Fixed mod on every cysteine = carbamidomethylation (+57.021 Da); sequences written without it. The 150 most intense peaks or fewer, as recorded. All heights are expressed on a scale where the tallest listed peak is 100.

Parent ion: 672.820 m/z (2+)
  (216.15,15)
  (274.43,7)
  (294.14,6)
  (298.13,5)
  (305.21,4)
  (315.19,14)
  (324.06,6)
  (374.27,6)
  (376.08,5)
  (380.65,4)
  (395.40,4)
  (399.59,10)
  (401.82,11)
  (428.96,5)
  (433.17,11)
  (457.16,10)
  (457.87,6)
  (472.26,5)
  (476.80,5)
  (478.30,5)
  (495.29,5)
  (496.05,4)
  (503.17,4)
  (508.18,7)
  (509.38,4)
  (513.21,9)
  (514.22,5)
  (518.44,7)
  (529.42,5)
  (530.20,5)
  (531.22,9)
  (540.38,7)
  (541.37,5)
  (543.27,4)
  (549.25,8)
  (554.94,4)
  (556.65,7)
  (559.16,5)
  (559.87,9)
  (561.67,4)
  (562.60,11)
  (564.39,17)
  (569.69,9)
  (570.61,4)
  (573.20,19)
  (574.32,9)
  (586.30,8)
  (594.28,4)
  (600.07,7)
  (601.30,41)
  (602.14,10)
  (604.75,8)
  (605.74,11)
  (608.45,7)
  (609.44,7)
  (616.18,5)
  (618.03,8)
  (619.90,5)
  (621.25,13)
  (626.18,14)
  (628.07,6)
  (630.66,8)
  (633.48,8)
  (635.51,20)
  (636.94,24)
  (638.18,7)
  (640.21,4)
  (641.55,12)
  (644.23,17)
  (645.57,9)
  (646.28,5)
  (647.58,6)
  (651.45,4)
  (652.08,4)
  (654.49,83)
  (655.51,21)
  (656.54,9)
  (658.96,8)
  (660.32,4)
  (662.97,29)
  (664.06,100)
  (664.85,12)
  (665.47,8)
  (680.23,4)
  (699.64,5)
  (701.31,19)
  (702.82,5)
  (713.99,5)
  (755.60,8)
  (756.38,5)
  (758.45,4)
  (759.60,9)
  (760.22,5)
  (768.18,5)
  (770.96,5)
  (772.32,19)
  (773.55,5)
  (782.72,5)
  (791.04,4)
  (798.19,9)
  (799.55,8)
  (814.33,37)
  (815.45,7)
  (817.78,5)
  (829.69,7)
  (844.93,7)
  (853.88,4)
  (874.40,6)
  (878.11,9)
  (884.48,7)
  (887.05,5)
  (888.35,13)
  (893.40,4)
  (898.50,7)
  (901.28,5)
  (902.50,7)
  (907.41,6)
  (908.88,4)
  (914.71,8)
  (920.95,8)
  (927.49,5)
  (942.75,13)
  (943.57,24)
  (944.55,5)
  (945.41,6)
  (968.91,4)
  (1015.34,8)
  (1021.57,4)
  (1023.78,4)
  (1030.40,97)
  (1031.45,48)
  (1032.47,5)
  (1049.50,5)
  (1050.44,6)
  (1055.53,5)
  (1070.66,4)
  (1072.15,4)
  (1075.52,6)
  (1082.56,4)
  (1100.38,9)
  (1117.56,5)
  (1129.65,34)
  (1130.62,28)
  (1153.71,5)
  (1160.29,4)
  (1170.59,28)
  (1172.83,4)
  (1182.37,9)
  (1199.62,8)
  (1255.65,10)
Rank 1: TNVSEIDEYFK, 99%
Chemical formula: C60H89N13O22; Cleavages seen: 8 of 10; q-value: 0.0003; Species: Ceratopteris richardii; Observed mass: 1343.625 Da
Assignments:
b_2	216.15
y_2	294.14
b_3-NH3	298.13
b_3	315.19
a_4	374.27
y_3	457.16
b_5-H2O	513.21
b_5	531.22
y_4	586.30
b_6-H2O	626.18
b_6	644.23
p-H2O²⁺	664.06
y_5	701.31
y_6	814.33
y_6 isotope	815.45
b_8	888.35
y_7	943.57
y_7 isotope	944.55
y_8	1030.40
y_8 isotope	1031.45
y_9	1129.65
y_9 isotope	1130.62

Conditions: Organism(s): Ceratopteris richardii. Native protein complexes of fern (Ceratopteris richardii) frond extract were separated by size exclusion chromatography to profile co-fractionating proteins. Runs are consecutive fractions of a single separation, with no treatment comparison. The sample: run type: fraction series; material: frond extract; extract: native extract, size exclusion chromatography. Proteins were cut into peptides with trypsin. Measured on Orbitrap Fusion. Fragment m/z values are accurate only to about 0.5.